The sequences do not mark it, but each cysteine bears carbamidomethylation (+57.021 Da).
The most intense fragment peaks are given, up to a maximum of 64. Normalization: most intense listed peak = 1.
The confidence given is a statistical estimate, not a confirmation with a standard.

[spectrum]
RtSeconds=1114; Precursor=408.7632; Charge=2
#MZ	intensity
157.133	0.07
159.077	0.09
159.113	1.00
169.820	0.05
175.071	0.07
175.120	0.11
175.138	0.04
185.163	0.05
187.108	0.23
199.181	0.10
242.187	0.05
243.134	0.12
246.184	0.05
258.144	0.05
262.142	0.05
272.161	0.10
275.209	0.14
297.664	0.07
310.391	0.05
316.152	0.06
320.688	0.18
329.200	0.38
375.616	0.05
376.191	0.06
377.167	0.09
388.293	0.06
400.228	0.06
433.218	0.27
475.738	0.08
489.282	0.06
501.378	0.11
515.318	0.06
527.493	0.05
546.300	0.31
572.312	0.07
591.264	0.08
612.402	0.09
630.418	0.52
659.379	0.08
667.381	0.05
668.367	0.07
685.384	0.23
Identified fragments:
mz,ion
275.21,y_2 +KK
388.29,y_3 +I
501.38,y_4 +L
630.42,y_5 +E
187.11,b_2 +SV
316.15,b_3 +E
159.11,a_2
Suggested sequence: SVELIKK
Estimated probability: 0.95
Modifications: none
Chemical formula: C37H69N9O11
Matched intensity: 38%
Source protein: Reverse gyrase 2 (rgy2, O67226)
Residues: 302-308
Neutral mass: 815.512 Da

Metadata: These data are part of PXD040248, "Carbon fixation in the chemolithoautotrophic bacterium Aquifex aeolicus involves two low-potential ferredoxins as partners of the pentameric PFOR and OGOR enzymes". The specimen is from Aquifex aeolicus. Sample conditions: strain: VF5; material: cells; medium: SME mineral medium with H2/CO2 and thiosulfate; time: late exponential phase; extract: soluble fraction. Digestion was done with trypsin. The spectra come from Q Exactive, and fragmentation was by HCD.